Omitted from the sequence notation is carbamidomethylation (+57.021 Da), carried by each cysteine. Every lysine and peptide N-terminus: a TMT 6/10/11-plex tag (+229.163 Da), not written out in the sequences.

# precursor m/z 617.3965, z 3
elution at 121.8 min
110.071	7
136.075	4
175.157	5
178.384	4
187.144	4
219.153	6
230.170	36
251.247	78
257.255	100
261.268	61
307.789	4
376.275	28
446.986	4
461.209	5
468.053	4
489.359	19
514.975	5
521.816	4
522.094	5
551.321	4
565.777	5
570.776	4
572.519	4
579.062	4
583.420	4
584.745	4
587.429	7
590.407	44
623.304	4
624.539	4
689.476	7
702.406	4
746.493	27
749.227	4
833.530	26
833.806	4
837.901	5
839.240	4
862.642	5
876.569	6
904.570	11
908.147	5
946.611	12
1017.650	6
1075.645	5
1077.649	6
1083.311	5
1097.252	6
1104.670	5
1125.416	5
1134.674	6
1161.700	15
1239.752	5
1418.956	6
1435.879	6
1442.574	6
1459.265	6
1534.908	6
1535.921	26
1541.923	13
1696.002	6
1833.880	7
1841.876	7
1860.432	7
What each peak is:
mz,ion
376.275,y1
489.359,y2
590.407,y3
689.476,y4
746.493,y5
833.530,y6
946.611,y7
1077.649,y8
587.429,b1
904.570,b4
1017.650,b5
1104.670,b6
1161.700,b7
876.569,a4
230.170,cleaved tag
Proposed peptide: KVSMLSGVTIK (99%)
Theoretical neutral mass: 1849.1679 Da; Precursor error: -0.1 ppm; Cleavages seen: 9 of 10; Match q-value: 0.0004; Source protein: Large ribosomal subunit protein uL6 (MGAL_10B005528, A0A8B6D5A0); Organism: Mytilus galloprovincialis; Neutral mass: 1849.168 Da

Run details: Sampled organism(s): Mytilus galloprovincialis. The sample: run type: fraction series; material: gills; mixed conditions: control, solvent control (acetone) and TDCPP 10 µg/L at 7 and 28 days; extract: high pH reversed-phase peptide fraction; fraction: fraction 8. Cleavage enzyme: trypsin. The instrument used was LTQ Orbitrap Elite.